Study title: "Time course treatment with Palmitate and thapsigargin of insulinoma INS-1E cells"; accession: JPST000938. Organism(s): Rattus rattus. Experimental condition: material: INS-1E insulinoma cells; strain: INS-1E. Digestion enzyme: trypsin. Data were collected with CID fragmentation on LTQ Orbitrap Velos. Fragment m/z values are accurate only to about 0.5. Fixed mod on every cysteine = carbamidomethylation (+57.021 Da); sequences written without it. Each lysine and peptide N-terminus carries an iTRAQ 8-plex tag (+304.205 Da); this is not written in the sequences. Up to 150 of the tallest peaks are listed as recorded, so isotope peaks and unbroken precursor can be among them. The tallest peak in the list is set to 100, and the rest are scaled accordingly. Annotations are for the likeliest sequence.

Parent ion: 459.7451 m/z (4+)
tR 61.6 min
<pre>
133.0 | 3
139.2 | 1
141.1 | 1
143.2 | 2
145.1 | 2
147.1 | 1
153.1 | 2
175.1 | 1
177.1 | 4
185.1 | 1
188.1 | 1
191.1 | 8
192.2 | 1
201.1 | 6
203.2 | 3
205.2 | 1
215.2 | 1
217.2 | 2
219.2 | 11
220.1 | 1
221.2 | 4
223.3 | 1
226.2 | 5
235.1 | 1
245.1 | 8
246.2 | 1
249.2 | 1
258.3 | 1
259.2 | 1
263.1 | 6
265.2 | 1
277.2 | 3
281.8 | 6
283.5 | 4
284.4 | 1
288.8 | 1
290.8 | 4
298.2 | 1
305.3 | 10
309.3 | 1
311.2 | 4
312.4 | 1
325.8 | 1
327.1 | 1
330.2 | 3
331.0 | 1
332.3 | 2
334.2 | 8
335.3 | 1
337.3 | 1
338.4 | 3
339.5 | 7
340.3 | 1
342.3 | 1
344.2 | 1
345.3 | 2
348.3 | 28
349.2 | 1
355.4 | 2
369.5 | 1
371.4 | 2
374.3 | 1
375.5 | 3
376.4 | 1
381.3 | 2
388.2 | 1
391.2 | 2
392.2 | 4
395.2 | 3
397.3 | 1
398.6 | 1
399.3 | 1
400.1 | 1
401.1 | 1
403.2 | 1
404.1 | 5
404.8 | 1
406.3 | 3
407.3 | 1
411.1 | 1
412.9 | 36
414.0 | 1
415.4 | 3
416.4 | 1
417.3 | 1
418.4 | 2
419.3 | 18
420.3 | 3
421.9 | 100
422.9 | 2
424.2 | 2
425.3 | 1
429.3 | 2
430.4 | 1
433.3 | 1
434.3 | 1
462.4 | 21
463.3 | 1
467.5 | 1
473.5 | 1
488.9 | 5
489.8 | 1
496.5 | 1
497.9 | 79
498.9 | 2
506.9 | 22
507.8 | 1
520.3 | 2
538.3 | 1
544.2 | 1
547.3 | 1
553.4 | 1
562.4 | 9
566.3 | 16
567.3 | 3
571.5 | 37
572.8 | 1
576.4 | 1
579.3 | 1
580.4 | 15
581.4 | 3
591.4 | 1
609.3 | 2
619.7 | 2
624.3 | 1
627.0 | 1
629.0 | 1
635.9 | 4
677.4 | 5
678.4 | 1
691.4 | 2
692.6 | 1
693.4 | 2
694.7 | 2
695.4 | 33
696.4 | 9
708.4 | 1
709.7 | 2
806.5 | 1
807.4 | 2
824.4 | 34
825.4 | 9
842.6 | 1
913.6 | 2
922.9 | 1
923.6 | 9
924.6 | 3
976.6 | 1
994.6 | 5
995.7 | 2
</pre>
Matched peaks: y4++ 421.9; b6++ 497.9; y7++ or b7++ 571.5; b4++ 412.9; b4 824.4; y3 or b3 695.4; y3++ or b3++ 348.3; y6++ 506.9; b5++ 462.4; b1 419.3; b2 566.3; y2 580.4; b5 923.6; y1++ 226.2; y8++ 635.9; y2 isotope 581.4; b1 isotope 420.3; b5 isotope 924.6; b2 isotope 567.3; b4-NH3 807.4
Proposed peptides:
  NFEEVAFDEK 99%
Calculated mass: 1834.9563 Da
Mass error: -2.7 ppm
Explained intensity: 62%
Backbone bonds with an ion: 7 of 9
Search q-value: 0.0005
Source protein: Protein disulfide-isomerase (P4hb, P04785)
Measured neutral mass: 1834.951 Da
Order taken from the database: F7-D8